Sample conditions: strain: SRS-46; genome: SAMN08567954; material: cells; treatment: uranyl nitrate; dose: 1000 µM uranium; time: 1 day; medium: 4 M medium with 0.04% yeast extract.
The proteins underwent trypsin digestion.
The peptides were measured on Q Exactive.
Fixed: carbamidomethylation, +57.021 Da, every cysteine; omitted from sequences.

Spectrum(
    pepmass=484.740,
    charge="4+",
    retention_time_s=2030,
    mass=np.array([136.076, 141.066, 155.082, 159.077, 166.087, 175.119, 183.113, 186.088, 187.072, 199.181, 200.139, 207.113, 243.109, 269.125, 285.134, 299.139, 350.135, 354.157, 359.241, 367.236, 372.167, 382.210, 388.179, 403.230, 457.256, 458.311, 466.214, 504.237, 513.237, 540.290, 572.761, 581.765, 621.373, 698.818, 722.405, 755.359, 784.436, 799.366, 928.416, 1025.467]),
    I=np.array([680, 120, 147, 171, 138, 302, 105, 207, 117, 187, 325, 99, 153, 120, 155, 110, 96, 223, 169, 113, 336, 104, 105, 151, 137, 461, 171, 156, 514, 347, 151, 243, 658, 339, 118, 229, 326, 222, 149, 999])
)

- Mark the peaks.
  int. EG-CO = 159.077, y1 = 175.119, int. AN = 186.088, int. EG = 187.072, int. GAN = 243.109, int. FH = 285.134, int. SFH-H2O = 354.157, int. SFH = 372.167, y10³⁺ = 388.179, y3 = 403.230, y12³⁺ = 466.214, y9-H2O²⁺ = 504.237, y9²⁺ = 513.237, y4 = 540.290, y10-H2O²⁺ = 572.761, y10²⁺ = 581.765, y13²⁺ = 755.359, y7 = 799.366, y8 = 928.416, y9 = 1025.467

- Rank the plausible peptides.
  AGANLISFHPEGSDHIDR
Confidence: very high
Also possible: nothing close

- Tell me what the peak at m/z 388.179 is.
  Identity of m/z 388.179: y10³⁺ - the last 10 residues (HPEGSDHIDR), charge 3+.

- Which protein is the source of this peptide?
  Ribulose-phosphate 3-epimerase (rpe, A0A103RDV2, Burkholderia ubonensis), residues 83 to 100; number of other genes with the same peptide: 1.

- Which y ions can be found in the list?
  y1, y3, y4, y7, y8, y9, y10, y12 and y13.